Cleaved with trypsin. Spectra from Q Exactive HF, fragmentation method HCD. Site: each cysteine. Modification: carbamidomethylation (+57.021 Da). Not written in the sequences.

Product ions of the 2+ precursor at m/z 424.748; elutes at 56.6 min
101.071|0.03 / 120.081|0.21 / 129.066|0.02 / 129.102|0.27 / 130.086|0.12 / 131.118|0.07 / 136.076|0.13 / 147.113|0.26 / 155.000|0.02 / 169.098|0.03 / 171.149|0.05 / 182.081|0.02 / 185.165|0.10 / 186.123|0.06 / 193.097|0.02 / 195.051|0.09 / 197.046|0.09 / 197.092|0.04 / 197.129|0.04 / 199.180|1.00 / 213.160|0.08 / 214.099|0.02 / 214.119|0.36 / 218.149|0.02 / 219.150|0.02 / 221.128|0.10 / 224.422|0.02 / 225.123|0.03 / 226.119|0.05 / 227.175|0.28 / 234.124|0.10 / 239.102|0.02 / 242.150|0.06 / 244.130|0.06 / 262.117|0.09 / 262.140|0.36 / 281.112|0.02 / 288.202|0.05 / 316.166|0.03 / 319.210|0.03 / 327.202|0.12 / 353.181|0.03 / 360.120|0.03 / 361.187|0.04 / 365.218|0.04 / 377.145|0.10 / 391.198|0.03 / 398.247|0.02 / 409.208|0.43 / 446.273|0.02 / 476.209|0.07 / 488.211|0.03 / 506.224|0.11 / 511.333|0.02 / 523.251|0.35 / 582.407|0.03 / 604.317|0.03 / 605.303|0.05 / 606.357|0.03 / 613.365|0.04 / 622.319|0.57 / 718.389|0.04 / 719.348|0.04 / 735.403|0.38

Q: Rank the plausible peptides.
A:
- ILVNFDK (99%)

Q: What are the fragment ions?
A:
120.081: immonium F
129.102: y1-H2O
130.086: y1-NH3
147.113: y1
185.165: int. LV-CO
186.123: int. VN-CO
199.180: a2
213.160: int. LV
214.119: int. VN
227.175: b2
234.124: int. NF-CO
244.130: y2-H2O
262.117: int. NF
262.140: y2
327.202: int. LVN
361.187: int. VNF
377.145: int. NFD
391.198: y3-H2O
409.208: y3
506.224: y4-NH3
523.251: y4
622.319: y5
735.403: y6

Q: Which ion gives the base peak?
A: m/z 199.180: a2, the first 2 residues (IL), charge 1+, minus CO.

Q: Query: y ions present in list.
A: y1, y2, y3, y4, y5 and y6.

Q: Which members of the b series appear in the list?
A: b2.

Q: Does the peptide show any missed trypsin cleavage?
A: No missed cleavages.